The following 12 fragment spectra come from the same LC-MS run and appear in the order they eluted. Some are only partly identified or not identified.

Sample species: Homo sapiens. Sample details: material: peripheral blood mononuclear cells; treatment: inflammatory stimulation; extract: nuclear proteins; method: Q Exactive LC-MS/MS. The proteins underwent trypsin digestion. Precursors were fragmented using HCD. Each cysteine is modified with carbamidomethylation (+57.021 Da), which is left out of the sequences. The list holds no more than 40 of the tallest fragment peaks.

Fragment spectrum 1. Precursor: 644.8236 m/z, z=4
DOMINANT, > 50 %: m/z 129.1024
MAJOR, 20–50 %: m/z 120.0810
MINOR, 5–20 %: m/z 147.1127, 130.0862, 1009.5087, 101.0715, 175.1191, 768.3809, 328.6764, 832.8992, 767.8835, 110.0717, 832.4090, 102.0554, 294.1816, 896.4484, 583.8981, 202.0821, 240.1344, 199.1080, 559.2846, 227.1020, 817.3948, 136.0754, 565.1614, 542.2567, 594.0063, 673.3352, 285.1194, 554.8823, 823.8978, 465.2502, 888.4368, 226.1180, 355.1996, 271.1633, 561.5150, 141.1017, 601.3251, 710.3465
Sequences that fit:
1. KNSTQPEKESNLDRLNEQGNFK (90%)
Calculated mass: 2575.2627 Da; Bonds covered: 8 of 21; Neutral mass: 2575.265 Da
Explained peaks:
m/z 101.0715: immonium Q
m/z 102.0554: immonium E
m/z 120.0810: immonium F
m/z 129.1024: y1-H2O
m/z 130.0862: y1-NH3
m/z 147.1127: y1
m/z 226.1180: b2-NH3
m/z 294.1816: y2
m/z 328.6764: b6^2
m/z 355.1996: PEK internal
m/z 465.2502: y4
m/z 542.2567: b5-NH3
m/z 559.2846: b5
m/z 673.3352: y17^3
m/z 767.8835: y13^2
m/z 768.3809: y13^2 iso1
m/z 823.8978: y14-NH3^2
m/z 832.4090: y14^2
m/z 896.4484: y15^2
m/z 1009.5087: y17^2

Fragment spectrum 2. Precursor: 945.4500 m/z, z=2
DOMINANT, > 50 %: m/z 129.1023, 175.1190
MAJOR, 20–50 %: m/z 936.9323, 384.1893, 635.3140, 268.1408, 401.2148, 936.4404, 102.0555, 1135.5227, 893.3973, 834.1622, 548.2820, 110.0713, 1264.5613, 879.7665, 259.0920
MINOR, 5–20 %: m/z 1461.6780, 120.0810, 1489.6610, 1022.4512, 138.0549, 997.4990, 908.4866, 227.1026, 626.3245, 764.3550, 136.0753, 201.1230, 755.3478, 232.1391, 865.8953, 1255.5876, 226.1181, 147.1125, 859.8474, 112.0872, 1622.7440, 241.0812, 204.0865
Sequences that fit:
1. [-17.0265]-QRKTEELEEESFPER (99%)
Calculated mass: 1888.8803 Da; Bonds covered: 10 of 14; Neutral mass: 1888.885 Da
Explained peaks:
m/z 102.0555: immonium E
m/z 112.0872: immonium R-NH3
m/z 120.0810: immonium F
m/z 175.1190: y1
m/z 227.1026: PE internal
m/z 241.0812: EE-H2O internal
m/z 259.0920: EE internal
m/z 268.1408: b2
m/z 384.1893: y3-NH3
m/z 401.2148: y3
m/z 548.2820: y4
m/z 626.3245: b5
m/z 635.3140: y5
m/z 764.3550: y6
m/z 893.3973: y7
m/z 936.4404: prec-H2O^2
m/z 936.9323: prec-NH3^2
m/z 997.4990: b8
m/z 1022.4512: y8
m/z 1135.5227: y9
m/z 1255.5876: b10
m/z 1264.5613: y10
m/z 1461.6780: a12
m/z 1489.6610: b12
m/z 1622.7440: y13

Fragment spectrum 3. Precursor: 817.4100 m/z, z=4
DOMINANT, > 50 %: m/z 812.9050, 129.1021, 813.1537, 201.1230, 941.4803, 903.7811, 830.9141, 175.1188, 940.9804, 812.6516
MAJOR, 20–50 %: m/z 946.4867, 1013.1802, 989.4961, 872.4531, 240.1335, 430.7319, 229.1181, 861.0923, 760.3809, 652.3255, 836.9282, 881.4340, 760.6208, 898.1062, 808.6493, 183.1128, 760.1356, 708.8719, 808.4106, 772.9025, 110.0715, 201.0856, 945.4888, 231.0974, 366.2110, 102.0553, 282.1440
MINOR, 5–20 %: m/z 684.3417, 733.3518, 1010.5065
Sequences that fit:
1. EVAEKQEATRQDHAQQLATAAEEREASLR as its M+1 isotope (90%)
Calculated mass: 3264.6083 Da; Bonds covered: 14 of 28; Neutral mass: 3265.611 Da (M+1 peak)
Explained peaks:
m/z 102.0553: a1
m/z 110.0715: immonium H
m/z 175.1188: y1
m/z 201.0856: AE internal
m/z 201.1230: a2
m/z 229.1181: b2
m/z 282.1440: b3-H2O
m/z 366.2110: y6^2
m/z 430.7319: y7^2
m/z 652.3255: y12^2
m/z 708.8719: y13^2
m/z 760.1356: y27^4
m/z 760.3809: y27^4 iso1
m/z 772.9025: y14^2
m/z 812.6516: prec-H2O^4
m/z 812.9050: prec-NH3^4
m/z 813.1537: prec-NH3^4 iso1
m/z 836.9282: y15^2
m/z 861.0923: y23^3
m/z 872.4531: y16^2
m/z 903.7811: y24^3
m/z 940.9804: y17^2
m/z 941.4803: y17^2 iso1
m/z 946.4867: y25^3
m/z 989.4961: y8
m/z 1013.1802: y27^3

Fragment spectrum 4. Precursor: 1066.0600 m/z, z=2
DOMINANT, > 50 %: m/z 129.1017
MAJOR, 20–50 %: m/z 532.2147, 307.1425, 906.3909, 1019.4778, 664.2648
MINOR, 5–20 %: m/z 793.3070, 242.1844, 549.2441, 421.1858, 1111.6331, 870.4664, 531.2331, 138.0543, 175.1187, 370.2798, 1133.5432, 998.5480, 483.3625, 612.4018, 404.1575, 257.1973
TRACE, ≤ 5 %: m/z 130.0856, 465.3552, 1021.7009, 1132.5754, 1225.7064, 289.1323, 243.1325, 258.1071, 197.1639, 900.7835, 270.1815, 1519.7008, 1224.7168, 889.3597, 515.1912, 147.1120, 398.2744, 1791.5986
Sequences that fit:
1. LKKLEEEQIILEDQNCK as its M+1 isotope (90%)
Calculated mass: 2129.1038 Da; Bonds covered: 13 of 16; Neutral mass: 2130.105 Da (M+1 peak)
Explained peaks:
m/z 129.1017: y1-H2O
m/z 130.0856: y1-NH3
m/z 147.1120: y1
m/z 242.1844: b2
m/z 243.1325: LE internal
m/z 257.1973: KK internal
m/z 258.1071: EQ internal
m/z 289.1323: y2-H2O
m/z 307.1425: y2
m/z 370.2798: b3
m/z 404.1575: y3-NH3
m/z 421.1858: y3
m/z 465.3552: b4-H2O
m/z 483.3625: b4
m/z 531.2331: y4-H2O
m/z 532.2147: y4-NH3
m/z 549.2441: y4
m/z 612.4018: b5
m/z 664.2648: y5
m/z 793.3070: y6
m/z 889.3597: y7-NH3
m/z 906.3909: y7
m/z 998.5480: b8
m/z 1019.4778: y8
m/z 1111.6331: b9
m/z 1132.5754: y9
m/z 1224.7168: b10

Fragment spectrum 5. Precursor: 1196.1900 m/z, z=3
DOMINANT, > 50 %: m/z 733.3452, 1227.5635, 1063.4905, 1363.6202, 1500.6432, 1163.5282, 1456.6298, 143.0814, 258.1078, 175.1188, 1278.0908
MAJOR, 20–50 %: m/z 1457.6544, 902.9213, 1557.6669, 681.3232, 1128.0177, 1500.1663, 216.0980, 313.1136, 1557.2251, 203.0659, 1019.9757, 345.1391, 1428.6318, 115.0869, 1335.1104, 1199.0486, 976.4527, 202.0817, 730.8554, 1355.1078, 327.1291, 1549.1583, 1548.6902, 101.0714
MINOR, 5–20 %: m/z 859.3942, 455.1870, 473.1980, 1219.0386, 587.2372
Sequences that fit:
1. AADSQNSGEGNTGAAESSFSQEVSREQQPSSASER as its M+1 isotope (85%)
Calculated mass: 3584.5483 Da; Bonds covered: 22 of 34; Neutral mass: 3585.548 Da (M+1 peak)
Explained peaks:
m/z 101.0714: immonium Q
m/z 115.0869: a2
m/z 143.0814: b2
m/z 175.1188: y1
m/z 202.0817: NS internal
m/z 203.0659: DS internal
m/z 216.0980: SQ internal
m/z 258.1078: b3
m/z 327.1291: b4-H2O
m/z 345.1391: b4
m/z 455.1870: b5-H2O
m/z 473.1980: b5
m/z 587.2372: b6
m/z 681.3232: y12^2
m/z 730.8554: y13^2
m/z 733.3452: y7
m/z 859.3942: y15^2
m/z 902.9213: y16^2
m/z 976.4527: y17^2
m/z 1019.9757: y18^2
m/z 1063.4905: y19^2
m/z 1128.0177: y20^2
m/z 1163.5282: y21^2
m/z 1199.0486: y22^2
m/z 1219.0386: y23-NH3^2
m/z 1227.5635: y23^2
m/z 1278.0908: y24^2
m/z 1335.1104: y25^2
m/z 1355.1078: y26-NH3^2
m/z 1363.6202: y26^2
m/z 1456.6298: y28^2
m/z 1500.1663: y29^2
m/z 1548.6902: y30-NH3^2

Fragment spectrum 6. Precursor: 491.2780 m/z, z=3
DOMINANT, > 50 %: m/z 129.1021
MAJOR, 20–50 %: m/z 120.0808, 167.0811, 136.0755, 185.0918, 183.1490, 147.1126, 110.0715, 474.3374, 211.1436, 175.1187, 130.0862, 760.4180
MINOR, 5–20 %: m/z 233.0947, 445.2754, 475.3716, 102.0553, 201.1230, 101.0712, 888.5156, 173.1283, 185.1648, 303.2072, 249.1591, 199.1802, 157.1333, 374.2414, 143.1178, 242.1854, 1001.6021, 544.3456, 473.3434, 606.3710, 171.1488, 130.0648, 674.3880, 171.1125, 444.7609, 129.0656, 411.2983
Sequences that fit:
1. EMPLLKSEVAAGVK (99%)
Calculated mass: 1470.8116 Da; Bonds covered: 9 of 13; Neutral mass: 1470.812 Da
Explained peaks:
m/z 102.0553: a1
m/z 129.1021: y1-H2O
m/z 130.0862: y1-NH3
m/z 147.1126: y1
m/z 233.0947: a2
m/z 303.2072: y3
m/z 374.2414: y4
m/z 444.7609: y9^2
m/z 445.2754: y5
m/z 544.3456: y6
m/z 606.3710: y12^2
m/z 760.4180: y8
m/z 888.5156: y9
m/z 1001.6021: y10

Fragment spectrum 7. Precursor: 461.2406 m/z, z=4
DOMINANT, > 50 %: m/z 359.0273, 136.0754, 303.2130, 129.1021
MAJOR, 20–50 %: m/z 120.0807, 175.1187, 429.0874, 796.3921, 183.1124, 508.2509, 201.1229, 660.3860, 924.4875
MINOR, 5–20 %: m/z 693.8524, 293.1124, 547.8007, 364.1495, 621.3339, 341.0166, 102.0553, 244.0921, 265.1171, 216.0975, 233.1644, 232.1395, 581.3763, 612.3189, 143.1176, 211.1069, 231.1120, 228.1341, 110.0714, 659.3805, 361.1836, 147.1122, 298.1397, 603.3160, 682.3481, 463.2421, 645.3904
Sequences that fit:
1. LNEVYEAVKNYTDKR (99%)
Calculated mass: 1840.9319 Da; Bonds covered: 9 of 14; Neutral mass: 1840.933 Da
Explained peaks:
m/z 102.0553: immonium E
m/z 136.0754: immonium Y
m/z 175.1187: y1
m/z 211.1069: b2-NH3
m/z 228.1341: b2
m/z 303.2130: y2
m/z 364.1495: YEA internal
m/z 547.8007: y9^2
m/z 603.3160: y10-H2O^2
m/z 612.3189: y10^2
m/z 682.3481: y5
m/z 693.8524: y11^2
m/z 796.3921: y6
m/z 924.4875: y7

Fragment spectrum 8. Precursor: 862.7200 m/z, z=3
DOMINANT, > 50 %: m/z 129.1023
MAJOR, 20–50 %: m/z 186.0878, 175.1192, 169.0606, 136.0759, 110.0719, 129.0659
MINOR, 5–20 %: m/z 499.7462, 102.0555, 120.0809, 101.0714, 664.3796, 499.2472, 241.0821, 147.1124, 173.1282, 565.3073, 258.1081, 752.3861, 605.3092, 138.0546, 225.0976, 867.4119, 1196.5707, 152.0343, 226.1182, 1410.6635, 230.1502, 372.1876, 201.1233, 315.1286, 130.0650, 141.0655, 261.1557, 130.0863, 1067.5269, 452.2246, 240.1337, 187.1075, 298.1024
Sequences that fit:
1. GQESSSDQEQVDVESIDFSKENK as its M+1 isotope (80%)
Neutral mass: 2585.138 Da (M+1 peak)
Explained peaks:
m/z 101.0714: immonium Q
m/z 102.0555: immonium E
m/z 120.0809: immonium F
m/z 129.1023: y1-H2O
m/z 130.0863: y1-NH3
m/z 147.1124: y1
m/z 169.0606: b2-NH3
m/z 186.0878: b2
m/z 261.1557: y2
m/z 298.1024: b3-NH3
m/z 315.1286: b3
m/z 372.1876: y3-H2O
m/z 605.3092: y5
m/z 752.3861: y6
m/z 867.4119: y7
m/z 1067.5269: y9
m/z 1196.5707: y10
m/z 1410.6635: y12

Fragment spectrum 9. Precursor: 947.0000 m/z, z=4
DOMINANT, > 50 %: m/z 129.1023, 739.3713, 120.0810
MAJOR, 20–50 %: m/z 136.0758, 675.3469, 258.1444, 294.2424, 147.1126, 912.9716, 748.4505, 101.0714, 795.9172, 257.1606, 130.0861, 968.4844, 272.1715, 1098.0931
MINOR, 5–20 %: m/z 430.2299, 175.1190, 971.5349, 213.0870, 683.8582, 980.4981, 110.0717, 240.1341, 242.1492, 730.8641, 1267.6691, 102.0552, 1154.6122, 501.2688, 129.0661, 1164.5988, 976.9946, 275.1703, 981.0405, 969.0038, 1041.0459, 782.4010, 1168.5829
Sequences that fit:
1. IIDRIHGTEEGQQILKQPVSERLDFVCSFLQK as its M+1 isotope (85%)
Calculated mass: 3782.9778 Da; Bonds covered: 10 of 31; Neutral mass: 3783.971 Da (M+1 peak)
Explained peaks:
m/z 101.0714: immonium Q
m/z 102.0552: immonium E
m/z 110.0717: immonium H
m/z 120.0810: immonium F
m/z 129.1023: y1-H2O
m/z 130.0861: y1-NH3
m/z 147.1126: y1
m/z 242.1492: QI internal
m/z 257.1606: y2-H2O
m/z 258.1444: y2-NH3
m/z 275.1703: y2
m/z 675.3469: b12^2
m/z 730.8641: b13-NH3^2
m/z 739.3713: b13^2
m/z 748.4505: b6
m/z 795.9172: b14^2
m/z 912.9716: y15^2
m/z 968.4844: y16-NH3^2
m/z 971.5349: b17-H2O^2
m/z 976.9946: y16^2
m/z 1041.0459: y17^2
m/z 1164.5988: b10

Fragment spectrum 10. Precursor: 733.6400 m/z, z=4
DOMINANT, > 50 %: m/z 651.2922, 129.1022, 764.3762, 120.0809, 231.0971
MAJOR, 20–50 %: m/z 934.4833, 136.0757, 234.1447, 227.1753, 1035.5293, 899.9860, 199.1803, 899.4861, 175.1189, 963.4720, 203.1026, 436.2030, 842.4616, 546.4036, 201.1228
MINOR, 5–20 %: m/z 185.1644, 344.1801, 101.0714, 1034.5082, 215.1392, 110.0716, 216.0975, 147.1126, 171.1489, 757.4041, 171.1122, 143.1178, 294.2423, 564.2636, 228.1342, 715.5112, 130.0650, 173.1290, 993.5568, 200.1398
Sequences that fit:
1. TELADKVTKLQVELDNVTGLLSQSDSK (90%)
Calculated mass: 2930.5448 Da; Bonds covered: 13 of 26; Neutral mass: 2930.531 Da
Explained peaks:
m/z 101.0714: immonium Q
m/z 129.1022: y1-H2O
m/z 143.1178: GL-CO internal
m/z 147.1126: y1
m/z 171.1122: GL internal
m/z 173.1290: VT-CO internal
m/z 199.1803: LL-CO internal
m/z 200.1398: QV-CO internal
m/z 201.1228: VT internal
m/z 203.1026: a2
m/z 216.0975: SQ internal
m/z 227.1753: LL internal
m/z 228.1342: QV internal
m/z 231.0971: b2
m/z 234.1447: y2
m/z 344.1801: b3
m/z 436.2030: y4
m/z 564.2636: y5
m/z 651.2922: y6
m/z 757.4041: b7
m/z 764.3762: y7
m/z 842.4616: b15^2
m/z 899.4861: b16^2
m/z 899.9860: b16^2 iso1
m/z 934.4833: y9
m/z 1035.5293: y10

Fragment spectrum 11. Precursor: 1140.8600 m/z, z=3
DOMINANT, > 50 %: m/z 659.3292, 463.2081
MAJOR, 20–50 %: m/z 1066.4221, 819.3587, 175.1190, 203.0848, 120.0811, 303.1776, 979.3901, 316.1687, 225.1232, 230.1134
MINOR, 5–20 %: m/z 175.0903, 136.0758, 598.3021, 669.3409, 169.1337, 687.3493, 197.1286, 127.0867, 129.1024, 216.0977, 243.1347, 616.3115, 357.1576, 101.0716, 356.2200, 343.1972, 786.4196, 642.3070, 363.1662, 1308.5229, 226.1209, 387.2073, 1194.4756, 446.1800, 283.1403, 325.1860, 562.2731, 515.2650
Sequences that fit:
1. AMLAGATAVYSQFITQLTDENQSCCPVCQR as its M+1 isotope (90%)
Calculated mass: 3418.5414 Da; Bonds covered: 17 of 29; Neutral mass: 3419.558 Da (M+1 peak)
Explained peaks:
m/z 101.0716: immonium Q
m/z 120.0811: immonium F
m/z 136.0758: immonium Y
m/z 169.1337: PV-CO internal
m/z 175.0903: a2
m/z 175.1190: y1
m/z 197.1286: PV internal
m/z 203.0848: b2
m/z 216.0977: SQ internal
m/z 230.1134: TQ internal
m/z 303.1776: y2
m/z 316.1687: b3
m/z 325.1860: ITQ-H2O internal
m/z 343.1972: ITQ internal
m/z 357.1576: CPV internal
m/z 363.1662: SQF internal
m/z 387.2073: b4
m/z 446.1800: y3-NH3
m/z 463.2081: y3
m/z 515.2650: b6
m/z 562.2731: y4
m/z 598.3021: b7-H2O
m/z 616.3115: b7
m/z 642.3070: y5-NH3
m/z 659.3292: y5
m/z 669.3409: b8-H2O
m/z 687.3493: b8
m/z 786.4196: b9
m/z 819.3587: y6
m/z 979.3901: y7
m/z 1066.4221: y8
m/z 1194.4756: y9
m/z 1308.5229: y10

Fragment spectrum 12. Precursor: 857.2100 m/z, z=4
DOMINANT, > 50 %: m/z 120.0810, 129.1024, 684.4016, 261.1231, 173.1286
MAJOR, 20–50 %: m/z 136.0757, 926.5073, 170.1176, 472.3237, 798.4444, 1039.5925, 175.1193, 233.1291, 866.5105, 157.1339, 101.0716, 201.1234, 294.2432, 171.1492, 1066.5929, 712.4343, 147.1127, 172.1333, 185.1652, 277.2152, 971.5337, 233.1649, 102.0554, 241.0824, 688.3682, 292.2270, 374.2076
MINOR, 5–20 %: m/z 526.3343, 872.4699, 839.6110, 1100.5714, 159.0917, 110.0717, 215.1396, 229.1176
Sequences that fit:
1. KGQVLSVCVEEENIIPYITNVLQNPDLALR as its M+1 isotope (85%)
Calculated mass: 3423.8072 Da; Bonds covered: 11 of 29; Neutral mass: 3424.811 Da (M+1 peak)
Explained peaks:
m/z 101.0716: immonium Q
m/z 102.0554: immonium E
m/z 136.0757: immonium Y
m/z 175.1193: y1
m/z 374.2076: IPY internal
m/z 472.3237: y4
m/z 526.3343: b5
m/z 684.4016: y6
m/z 688.3682: PYITNV internal
m/z 712.4343: b7
m/z 798.4444: y7
m/z 872.4699: b8
m/z 926.5073: y8
m/z 971.5337: b9
m/z 1039.5925: y9
m/z 1100.5714: b10